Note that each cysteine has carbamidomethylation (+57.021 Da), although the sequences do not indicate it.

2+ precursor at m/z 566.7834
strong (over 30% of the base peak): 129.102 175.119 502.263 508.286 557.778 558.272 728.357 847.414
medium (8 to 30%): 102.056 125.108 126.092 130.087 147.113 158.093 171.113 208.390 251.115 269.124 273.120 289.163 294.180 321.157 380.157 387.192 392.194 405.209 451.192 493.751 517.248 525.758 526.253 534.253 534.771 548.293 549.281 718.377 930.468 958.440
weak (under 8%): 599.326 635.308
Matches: {"EREALETER": 0.99}
Formula: C45H77N15O19; Calculated mass: 1131.5520 Da; Precursor mass error: +0.2 ppm; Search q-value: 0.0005; From protein: Tyrosine--tRNA ligase, mitochondrial (YARS2, Q9Y2Z4); Residues: 128-136; Precursor neutral mass: 1131.552 Da; Order not fixed by the main ion series: A4-L5, T7-E8
Assigned peaks:
ion	m/z
y1+	175.119
y3+	405.209
y4+	534.253
y6+	718.377
y7+	847.414
y8++	502.263
b6+	728.357
b8+	958.440
y1-NH3+	158.093
y8-NH3++	493.751
b2-NH3+	269.124
a1+	102.056
precursor-H2O++	557.778
precursor-NH3++	558.272

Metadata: Material from Homo sapiens was analysed. Cleaved with trypsin. Instrument of acquisition: Q Exactive HF.